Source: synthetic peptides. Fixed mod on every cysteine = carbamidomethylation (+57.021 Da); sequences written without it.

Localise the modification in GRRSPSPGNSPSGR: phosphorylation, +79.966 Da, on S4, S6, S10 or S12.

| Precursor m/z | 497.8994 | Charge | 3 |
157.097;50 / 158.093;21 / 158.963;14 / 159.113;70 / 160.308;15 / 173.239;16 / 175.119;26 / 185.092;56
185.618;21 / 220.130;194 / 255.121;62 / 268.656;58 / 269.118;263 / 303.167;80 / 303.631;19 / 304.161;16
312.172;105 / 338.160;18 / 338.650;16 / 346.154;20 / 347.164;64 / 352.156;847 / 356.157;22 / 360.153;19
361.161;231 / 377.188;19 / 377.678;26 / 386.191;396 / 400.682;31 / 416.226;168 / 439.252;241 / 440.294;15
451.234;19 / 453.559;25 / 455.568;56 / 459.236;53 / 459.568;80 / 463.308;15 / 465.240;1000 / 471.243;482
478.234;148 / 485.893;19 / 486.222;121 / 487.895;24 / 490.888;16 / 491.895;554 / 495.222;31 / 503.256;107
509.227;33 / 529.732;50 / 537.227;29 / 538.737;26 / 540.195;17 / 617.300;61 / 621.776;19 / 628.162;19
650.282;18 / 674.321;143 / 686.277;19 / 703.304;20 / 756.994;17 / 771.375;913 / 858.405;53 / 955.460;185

Localization to S4 is in line with b4(2+) at 269.118, y10(2+) at 478.234 and y10 at 955.460; localization to S6 is not. The observation of b4(2+) at 269.118, y8(2+) at 386.191 and y8 at 771.375 is consistent with S4 and inconsistent with S10. On the basis of b4(2+) at 269.118, y8(2+) at 386.191 and y8 at 771.375, the site that fits is S4, not S12. The modification sits at S4, so the peptide is GRRS(+79.97)PSPGNSPSGR.

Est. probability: 99%
What each peak is: 157.10 (internal PS-28); 158.09 (y1-17); 175.12 (y1); 185.09 (internal PS); 185.62 (b3(2+)); 220.13 (b4-98(2+)); 268.66 (b5-98(2+)); 269.12 (b4(2+)); 312.17 (b6-98(2+)); 352.16 (b6-18(2+)); 356.16 (internal SPGN); 361.16 (b6(2+)); 377.19 (y8-18(2+)); 377.68 (y8-17(2+)); 386.19 (y8(2+)); 400.68 (b7-18(2+)); 416.23 (y4); 439.25 (b4-98); 465.24 (prec-98(3+)); 478.23 (y10(2+)); 491.90 (prec-18(3+)); 495.22 (b9(2+)); 503.26 (y5); 509.23 (a4); 529.73 (b10-18(2+)); 537.23 (b4); 538.74 (b10(2+)); 617.30 (y6); 621.78 (b12-18(2+)); 650.28 (b13-18(2+)); 674.32 (y7); 703.30 (b6-18); 771.38 (y8); 858.41 (y9); 955.46 (y10)